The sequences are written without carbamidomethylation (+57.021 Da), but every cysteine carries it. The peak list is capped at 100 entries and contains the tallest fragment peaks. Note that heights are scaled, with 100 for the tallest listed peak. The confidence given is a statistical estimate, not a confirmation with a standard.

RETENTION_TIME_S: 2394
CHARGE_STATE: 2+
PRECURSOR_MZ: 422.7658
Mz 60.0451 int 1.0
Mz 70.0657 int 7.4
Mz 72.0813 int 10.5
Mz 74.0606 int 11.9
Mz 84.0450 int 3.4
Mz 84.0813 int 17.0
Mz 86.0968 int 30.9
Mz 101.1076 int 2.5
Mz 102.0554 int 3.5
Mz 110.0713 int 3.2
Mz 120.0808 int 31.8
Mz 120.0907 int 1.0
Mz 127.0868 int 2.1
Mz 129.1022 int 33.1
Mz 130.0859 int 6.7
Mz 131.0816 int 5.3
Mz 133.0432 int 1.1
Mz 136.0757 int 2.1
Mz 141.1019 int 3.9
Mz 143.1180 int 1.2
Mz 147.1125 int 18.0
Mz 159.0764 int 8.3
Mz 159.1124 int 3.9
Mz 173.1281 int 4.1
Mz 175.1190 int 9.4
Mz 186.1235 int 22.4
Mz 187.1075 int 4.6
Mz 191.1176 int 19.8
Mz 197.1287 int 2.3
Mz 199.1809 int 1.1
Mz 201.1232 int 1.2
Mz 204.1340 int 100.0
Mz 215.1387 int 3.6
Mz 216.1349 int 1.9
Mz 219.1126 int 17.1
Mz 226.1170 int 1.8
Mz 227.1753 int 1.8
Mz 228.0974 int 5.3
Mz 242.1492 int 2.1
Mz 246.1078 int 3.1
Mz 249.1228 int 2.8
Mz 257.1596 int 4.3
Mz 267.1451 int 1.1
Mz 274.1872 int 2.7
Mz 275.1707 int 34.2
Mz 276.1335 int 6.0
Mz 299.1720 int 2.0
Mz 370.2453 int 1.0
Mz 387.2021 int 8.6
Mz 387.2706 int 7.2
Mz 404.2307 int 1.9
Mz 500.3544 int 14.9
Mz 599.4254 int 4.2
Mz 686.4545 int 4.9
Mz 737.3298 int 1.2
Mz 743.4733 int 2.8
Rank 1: TGSVILVR (0.99)
Monoisotopic mass: 843.5178 Da
Precursor mass error: -0.9 ppm
Matched intensity: 25%
Cleavages seen: 7 of 7
Observed mass: 843.517 Da
Order not fixed by the main ion series: none
Fragment ions: 86.0968 is imm(L/I), 500.3544 is y4+, 74.0606 is a1+, 72.0813 is imm(V), 175.1190 is y1+, 159.0764 is b2+, 387.2706 is y3+, 228.0974 is b3-H2O+, 131.0816 is a2+, 686.4545 is y6+, 257.1596 is y2-NH3+, 599.4254 is y5+, 246.1078 is b3+, 743.4733 is y7+, 274.1872 is y2+, 60.0451 is imm(S), 370.2453 is y3-NH3+

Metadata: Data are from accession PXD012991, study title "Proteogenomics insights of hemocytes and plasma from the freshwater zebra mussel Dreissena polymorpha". Biological source: Dreissena polymorpha. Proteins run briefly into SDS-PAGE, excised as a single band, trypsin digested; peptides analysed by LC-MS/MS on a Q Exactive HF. Proteolytic enzyme: trypsin.